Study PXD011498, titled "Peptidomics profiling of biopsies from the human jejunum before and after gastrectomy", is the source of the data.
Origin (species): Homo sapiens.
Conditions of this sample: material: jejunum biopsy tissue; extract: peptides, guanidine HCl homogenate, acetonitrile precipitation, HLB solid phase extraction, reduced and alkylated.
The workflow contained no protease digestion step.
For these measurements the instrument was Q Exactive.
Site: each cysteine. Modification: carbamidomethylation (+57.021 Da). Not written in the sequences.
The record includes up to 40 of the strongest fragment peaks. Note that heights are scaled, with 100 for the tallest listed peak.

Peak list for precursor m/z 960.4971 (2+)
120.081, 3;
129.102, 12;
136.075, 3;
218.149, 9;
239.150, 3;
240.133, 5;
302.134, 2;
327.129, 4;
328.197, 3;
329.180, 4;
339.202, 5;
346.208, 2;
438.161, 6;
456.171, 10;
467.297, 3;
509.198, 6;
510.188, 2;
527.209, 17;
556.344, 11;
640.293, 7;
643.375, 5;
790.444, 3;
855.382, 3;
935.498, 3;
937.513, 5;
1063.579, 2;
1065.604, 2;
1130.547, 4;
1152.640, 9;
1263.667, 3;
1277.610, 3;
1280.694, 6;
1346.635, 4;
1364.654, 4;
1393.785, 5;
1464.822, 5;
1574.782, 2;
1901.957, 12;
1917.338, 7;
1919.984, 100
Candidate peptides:
  (pyro)-QNTEALQSKFFSPLQKA (prob. 99%)
PTMs: cyclisation to pyroglutamate on the N-terminus
Molecular formula: C87H134N22O27
Matched intensity: 84%
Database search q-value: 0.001
Species: Homo sapiens
Neutral mass: 1918.980 Da
Annotation: 1919.984 (prec), 527.209 (b5), 556.344 (y5), 456.171 (b4), 218.149 (y2), 1152.640 (y10), 640.293 (b6), 1280.694 (y11), 509.198 (b5-H2O), 438.161 (b4-H2O), 1464.822 (y13), 643.375 (y6), 937.513 (y8), 339.202 (PLQ internal), 1393.785 (y12), 1364.654 (b12), 327.129 (b3), 1346.635 (b12-H2O), 1130.547 (b10), 329.180 (y3-NH3), 120.081 (imm. F), 1263.667 (y11-NH3), 790.444 (y7), 1277.610 (b11), 855.382 (b8), 467.297 (PLQK internal), 328.197 (y3-H2O), 346.208 (y3), 302.134 (TEA internal), 1065.604 (y9), 1574.782 (b14)